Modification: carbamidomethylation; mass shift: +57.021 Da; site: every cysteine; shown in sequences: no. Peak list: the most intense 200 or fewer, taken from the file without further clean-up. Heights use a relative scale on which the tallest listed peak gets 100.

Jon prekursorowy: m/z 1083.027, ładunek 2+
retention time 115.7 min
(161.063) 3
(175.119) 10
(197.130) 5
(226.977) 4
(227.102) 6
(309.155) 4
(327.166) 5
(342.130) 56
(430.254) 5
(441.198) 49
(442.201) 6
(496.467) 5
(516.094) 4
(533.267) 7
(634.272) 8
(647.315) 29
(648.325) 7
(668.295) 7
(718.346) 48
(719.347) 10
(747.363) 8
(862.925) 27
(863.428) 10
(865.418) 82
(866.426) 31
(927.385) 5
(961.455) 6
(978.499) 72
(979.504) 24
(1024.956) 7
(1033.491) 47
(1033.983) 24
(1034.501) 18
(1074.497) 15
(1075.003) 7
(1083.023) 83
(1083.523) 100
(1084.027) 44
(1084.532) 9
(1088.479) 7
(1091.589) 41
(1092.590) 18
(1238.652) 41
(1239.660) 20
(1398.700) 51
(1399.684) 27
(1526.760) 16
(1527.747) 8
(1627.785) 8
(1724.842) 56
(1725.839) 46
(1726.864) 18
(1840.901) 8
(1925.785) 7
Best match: VPEDPTQCFLLFANQTER (high, 99%)
Formula: C95H145N25O31S
Calculated monoisotopic mass: 2164.0259 Da
Share of listed intensity explained: 89%
Bonds covered: 14 of 17
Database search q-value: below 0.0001
Source protein: NADH-cytochrome b5 reductase 1 (Cyb5r1, Q9DB73)
Position in protein: 201-218
Protein's organism: Mus musculus
Measured neutral mass: 2164.039 Da
Assignments: 175.12 y1, 197.13 b2, 227.10 internal PE, 309.16 internal PTQ-H2O, 327.17 internal PTQ, 342.13 internal PED, 441.20 b4, 442.20 b4 iso1, 533.27 y4, 647.32 y5, 718.35 y6, 719.35 y6 iso1, 862.93 y14^2, 863.43 y14^2 iso1, 865.42 y7, 866.43 y7 iso1, 927.39 b8, 961.46 y8-NH3, 978.50 y8, 979.50 y8 iso1, 1024.96 y17-NH3^2, 1033.49 y17^2, 1033.98 y17^2 iso1, 1074.50 precursor-NH3^2, 1075.00 precursor-NH3^2 iso1, 1083.02 precursor^2, 1083.52 precursor^2 iso1, 1084.03 precursor^2 iso2, 1084.53 precursor^2 iso3, 1091.59 y9, 1092.59 y9 iso1, 1238.65 y10, 1239.66 y10 iso1, 1398.70 y11, 1526.76 y12, 1627.79 y13, 1724.84 y14, 1725.84 y14 iso1

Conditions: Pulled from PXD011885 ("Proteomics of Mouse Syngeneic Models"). The sample comes from Mus musculus. Sample conditions: strain: RENCA; tumor type: renal cancer; extract: membrane-enriched fraction. The digest was prepared with trypsin. Instrument: Q Exactive; fragmentation: HCD.